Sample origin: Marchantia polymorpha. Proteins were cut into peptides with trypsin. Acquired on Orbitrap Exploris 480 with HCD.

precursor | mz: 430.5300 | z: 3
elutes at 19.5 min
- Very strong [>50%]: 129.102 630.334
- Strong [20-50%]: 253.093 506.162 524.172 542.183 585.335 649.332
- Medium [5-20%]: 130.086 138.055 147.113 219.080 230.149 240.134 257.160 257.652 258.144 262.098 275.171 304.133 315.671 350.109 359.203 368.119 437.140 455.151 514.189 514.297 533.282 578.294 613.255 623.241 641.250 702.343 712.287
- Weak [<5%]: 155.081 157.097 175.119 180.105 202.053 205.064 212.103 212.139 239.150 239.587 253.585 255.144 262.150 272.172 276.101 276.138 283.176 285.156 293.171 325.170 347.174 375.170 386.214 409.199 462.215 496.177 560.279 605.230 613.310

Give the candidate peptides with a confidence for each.
HDDSSVAM(ox)GVQK [confident, 99%]

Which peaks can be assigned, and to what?
y1-H2O (129.102); b5-H2O (524.172); b5 (542.183); y6 (649.332); y6-CH4SO (585.335); b2 (253.093); y2-NH3 (258.144); y5 (578.294); b6-H2O (623.241); b3 (368.119); b6 (641.250); y2 (275.171); b4 (455.151); y5-CH4SO (514.297); y2-H2O (257.160); b7 (712.287); y1 (147.113); b4-H2O (437.140); y1-NH3 (130.086); b3-H2O (350.109); int(M(ox)GV) (304.133); a6 (613.255); a5 (514.189); p-CH4SO 3+ (409.199); int(AM(ox)G) (276.101); y6-CH4SO 2+ (293.171); int(GVQ) (285.156); int(VAM(ox)G) (375.170); y6 2+ (325.170)

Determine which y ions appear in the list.
y1, y2, y5 and y6.